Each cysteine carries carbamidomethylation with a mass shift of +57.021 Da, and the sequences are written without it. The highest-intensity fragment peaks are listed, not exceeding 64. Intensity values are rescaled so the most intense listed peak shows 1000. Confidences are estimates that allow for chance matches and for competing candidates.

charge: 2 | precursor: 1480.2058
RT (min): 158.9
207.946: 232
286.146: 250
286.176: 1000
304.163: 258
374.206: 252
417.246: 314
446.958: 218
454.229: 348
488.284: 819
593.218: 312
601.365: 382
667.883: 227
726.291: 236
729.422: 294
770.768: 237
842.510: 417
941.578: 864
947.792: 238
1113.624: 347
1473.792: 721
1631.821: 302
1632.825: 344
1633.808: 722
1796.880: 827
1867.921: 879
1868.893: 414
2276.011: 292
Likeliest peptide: SVVVDANDEYAYCGTTTGDVLQIALER
P(correct): 99%
Chemical formula: C126H199N33O47S
Error: +1.8 ppm
Intensity explained: 67%
Bonds covered: 13 of 26
Residues the ladder does not order: S1-V3, V4-Y10, G14-T17, G18-D19, E26-R27
Peak annotations:
286.176 → b3
1867.921 → y17
941.578 → y8
1796.880 → y16
488.284 → y4
1633.808 → y15
1473.792 → y14
842.510 → y7
601.365 → y5
1113.624 → y10
417.246 → y3
729.422 → y6
304.163 → y2

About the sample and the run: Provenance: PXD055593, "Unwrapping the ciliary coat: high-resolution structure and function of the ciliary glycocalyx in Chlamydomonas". Taxonomy: Chlamydomonas reinhardtii. Sample details: strain: M32; genotype: wild type; material: isolated cilia. Cleaved with trypsin. Setup: Q Exactive HF, HCD.